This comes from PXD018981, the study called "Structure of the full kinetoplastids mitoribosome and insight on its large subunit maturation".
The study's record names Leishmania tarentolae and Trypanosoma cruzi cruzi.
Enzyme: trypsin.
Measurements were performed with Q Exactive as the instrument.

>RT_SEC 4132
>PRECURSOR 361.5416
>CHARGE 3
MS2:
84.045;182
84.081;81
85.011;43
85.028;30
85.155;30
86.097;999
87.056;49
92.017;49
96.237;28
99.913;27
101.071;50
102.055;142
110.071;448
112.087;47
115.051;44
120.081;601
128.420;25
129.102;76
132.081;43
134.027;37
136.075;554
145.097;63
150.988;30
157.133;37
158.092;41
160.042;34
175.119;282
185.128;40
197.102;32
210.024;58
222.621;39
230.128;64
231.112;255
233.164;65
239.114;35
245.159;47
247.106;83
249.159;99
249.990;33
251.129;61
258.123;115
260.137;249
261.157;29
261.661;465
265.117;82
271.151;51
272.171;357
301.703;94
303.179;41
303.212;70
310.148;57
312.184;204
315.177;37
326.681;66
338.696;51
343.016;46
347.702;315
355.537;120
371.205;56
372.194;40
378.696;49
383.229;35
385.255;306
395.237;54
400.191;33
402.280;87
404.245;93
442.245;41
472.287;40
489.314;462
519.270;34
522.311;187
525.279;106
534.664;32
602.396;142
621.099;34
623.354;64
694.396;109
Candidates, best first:
1) QFLATHLPR [50%]
2) QFIATHLPR [50%]
Leucine and isoleucine cannot be told apart here.
Observed mass: 1081.603 Da
Fragment matches (first sequence):
84.045	imm. Q-NH3
86.097	imm. L/I
101.071	a1
110.071	imm. H
112.087	imm. R-NH3
120.081	imm. F
157.133	internal LA-CO
158.092	y1-NH3
175.119	y1
185.128	internal LA
233.164	internal FL-CO
239.114	internal TH
258.123	b2-H2O
261.157	internal FL
261.661	y4²⁺
272.171	y2
303.179	y5-H2O²⁺
310.148	internal ATH
312.184	y5²⁺
338.696	y6-H2O²⁺
347.702	y6²⁺
355.537	precursor-H2O³⁺
371.205	b3-H2O
372.194	b3-NH3
385.255	y3
395.237	y7-H2O²⁺
404.245	y7²⁺
442.245	b4-H2O
522.311	y4
623.354	y5
694.396	y6